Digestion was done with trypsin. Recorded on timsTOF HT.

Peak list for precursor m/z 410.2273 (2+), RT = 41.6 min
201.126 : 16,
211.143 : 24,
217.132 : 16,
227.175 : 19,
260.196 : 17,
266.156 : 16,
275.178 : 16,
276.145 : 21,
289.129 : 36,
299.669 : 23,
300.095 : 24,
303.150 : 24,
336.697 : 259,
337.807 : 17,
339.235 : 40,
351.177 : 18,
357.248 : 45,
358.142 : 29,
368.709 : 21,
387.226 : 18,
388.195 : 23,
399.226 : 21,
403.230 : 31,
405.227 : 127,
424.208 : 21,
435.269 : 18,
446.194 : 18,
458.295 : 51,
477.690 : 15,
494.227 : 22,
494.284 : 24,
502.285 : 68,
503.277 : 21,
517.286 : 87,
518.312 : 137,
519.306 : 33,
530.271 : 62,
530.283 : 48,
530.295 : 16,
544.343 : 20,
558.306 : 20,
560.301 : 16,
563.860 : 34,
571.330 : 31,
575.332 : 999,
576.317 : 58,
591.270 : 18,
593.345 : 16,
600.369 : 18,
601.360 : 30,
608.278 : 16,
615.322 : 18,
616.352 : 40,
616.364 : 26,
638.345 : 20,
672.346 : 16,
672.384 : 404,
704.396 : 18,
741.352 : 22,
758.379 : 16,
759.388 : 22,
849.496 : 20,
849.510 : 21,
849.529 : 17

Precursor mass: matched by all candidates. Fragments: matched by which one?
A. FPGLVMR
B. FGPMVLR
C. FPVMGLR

A, namely FPGLVMR. Matching the b and y ions to the spectrum gives 5 for A, 3 for B and 3 for C.

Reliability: highly likely
Ion assignments: 217.132 [a2], 289.129 [y2-NH3], 336.697 [y6++], 405.227 [y3], 518.312 [y4], 558.306 [y5-NH3], 575.332 [y5], 672.384 [y6]